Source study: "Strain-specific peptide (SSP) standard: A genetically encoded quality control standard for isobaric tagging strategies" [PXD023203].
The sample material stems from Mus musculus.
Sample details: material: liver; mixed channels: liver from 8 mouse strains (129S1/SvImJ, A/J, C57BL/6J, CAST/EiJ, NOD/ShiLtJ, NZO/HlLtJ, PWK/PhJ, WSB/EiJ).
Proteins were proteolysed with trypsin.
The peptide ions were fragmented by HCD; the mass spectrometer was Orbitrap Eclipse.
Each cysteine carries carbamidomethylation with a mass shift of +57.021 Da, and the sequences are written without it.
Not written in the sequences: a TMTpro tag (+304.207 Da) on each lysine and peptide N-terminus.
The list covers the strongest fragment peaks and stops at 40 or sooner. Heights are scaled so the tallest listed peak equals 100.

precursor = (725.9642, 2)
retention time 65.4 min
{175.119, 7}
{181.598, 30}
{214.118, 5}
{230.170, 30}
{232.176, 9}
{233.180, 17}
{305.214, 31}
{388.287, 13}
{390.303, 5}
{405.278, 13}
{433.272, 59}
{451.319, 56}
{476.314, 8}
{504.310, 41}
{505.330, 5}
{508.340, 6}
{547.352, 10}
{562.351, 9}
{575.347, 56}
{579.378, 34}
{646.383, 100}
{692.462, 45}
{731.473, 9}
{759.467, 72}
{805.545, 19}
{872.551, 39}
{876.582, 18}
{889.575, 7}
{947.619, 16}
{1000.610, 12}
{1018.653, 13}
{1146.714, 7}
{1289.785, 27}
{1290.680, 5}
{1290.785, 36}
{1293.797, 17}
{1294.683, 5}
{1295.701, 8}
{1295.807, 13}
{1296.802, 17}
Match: QAAAILQK
Estimated confidence: 0.99
Competing matches: -
Modified residues: only the fixed ones
Calculated monoisotopic mass: 1449.9164 Da
Precursor error: -1.8 ppm
Share of listed intensity explained: 72%
Cleavages seen: 7 of 7
Organism: Mus musculus
Fragment annotation: {"214.118": "internal AAA", "305.214": "intact tag", "405.278": "a1", "433.272": "b1", "451.319": "y1", "476.314": "a2", "504.310": "b2", "547.352": "a3", "562.351": "y2-17", "575.347": "b3", "579.378": "y2", "646.383": "b4", "692.462": "y3", "731.473": "a5", "759.467": "b5", "805.545": "y4", "872.551": "b6", "876.582": "y5", "947.619": "y6", "1000.610": "b7", "1018.653": "y7"}